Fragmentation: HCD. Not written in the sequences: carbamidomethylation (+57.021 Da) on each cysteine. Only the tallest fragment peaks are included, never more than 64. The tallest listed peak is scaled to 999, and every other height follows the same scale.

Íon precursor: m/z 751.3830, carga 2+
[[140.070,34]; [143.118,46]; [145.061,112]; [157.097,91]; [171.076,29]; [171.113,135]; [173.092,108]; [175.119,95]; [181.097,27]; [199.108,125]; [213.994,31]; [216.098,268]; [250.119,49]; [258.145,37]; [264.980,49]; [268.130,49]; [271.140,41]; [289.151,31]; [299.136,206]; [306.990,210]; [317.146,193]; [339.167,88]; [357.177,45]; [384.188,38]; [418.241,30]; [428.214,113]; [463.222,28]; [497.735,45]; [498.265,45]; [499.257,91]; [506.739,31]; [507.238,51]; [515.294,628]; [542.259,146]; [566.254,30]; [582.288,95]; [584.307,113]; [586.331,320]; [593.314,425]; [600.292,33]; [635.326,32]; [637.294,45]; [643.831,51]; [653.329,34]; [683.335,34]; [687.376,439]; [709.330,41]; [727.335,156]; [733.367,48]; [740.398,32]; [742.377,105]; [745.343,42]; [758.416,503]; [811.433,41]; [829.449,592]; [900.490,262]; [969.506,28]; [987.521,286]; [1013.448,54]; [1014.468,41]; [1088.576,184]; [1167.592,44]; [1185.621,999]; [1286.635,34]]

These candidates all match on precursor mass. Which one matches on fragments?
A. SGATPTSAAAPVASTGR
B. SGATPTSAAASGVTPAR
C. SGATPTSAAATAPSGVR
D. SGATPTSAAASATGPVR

SGATPTSAAATAPSGVR, option C.

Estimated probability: 99%
Ions assigned:
ion	m/z
y13	1185.621
y5	515.294
y9	829.449
y8	758.416
y7	687.376
y13^2	593.314
y6	586.331
y11	987.521
b3	216.098
y10	900.490
b4-H2O	299.136
b4	317.146
y12	1088.576
TP-CO internal	171.113
TP internal	199.108
PTSAA internal	428.214
y13-H2O^2	584.307
b2	145.061
AT internal	173.092
parent-H2O^2	742.377
y1	175.119
GV internal	157.097
y5-NH3	498.265
PTSA internal	357.177
y8-H2O	740.398
y14-NH3^2	635.326
a4	289.151
y4	418.241
y11-H2O	969.506
TP-H2O internal	181.097